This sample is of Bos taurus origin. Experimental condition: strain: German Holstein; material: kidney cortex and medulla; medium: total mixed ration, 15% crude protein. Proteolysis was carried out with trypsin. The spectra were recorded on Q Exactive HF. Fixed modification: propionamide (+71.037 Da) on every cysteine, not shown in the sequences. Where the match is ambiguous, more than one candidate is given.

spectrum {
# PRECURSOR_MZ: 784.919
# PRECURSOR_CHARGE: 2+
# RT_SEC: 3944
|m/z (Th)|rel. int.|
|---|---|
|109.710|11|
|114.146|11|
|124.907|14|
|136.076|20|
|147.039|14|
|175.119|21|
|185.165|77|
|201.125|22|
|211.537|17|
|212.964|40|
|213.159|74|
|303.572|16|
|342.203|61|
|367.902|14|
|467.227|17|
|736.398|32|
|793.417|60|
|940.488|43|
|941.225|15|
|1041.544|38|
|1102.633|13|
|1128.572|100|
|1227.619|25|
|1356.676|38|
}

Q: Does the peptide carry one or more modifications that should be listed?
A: No, none.

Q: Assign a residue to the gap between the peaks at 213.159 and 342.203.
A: Peak-to-peak difference 129.044; matches glutamate (E), residue mass 129.043.

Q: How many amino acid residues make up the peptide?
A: Residues: 14.

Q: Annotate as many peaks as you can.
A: 175.119 y1; 467.227 y3; 736.398 y6; 793.417 y7; 940.488 y8; 1041.544 y9; 1128.572 y10; 1227.619 y11; 1356.676 y12; 213.159 b2; 342.203 b3; 1102.633 b11; 185.165 a2; 136.076 imm(Y)

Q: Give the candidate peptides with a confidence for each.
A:
1) LVEVSTFGGVIYER (prob. 0.99)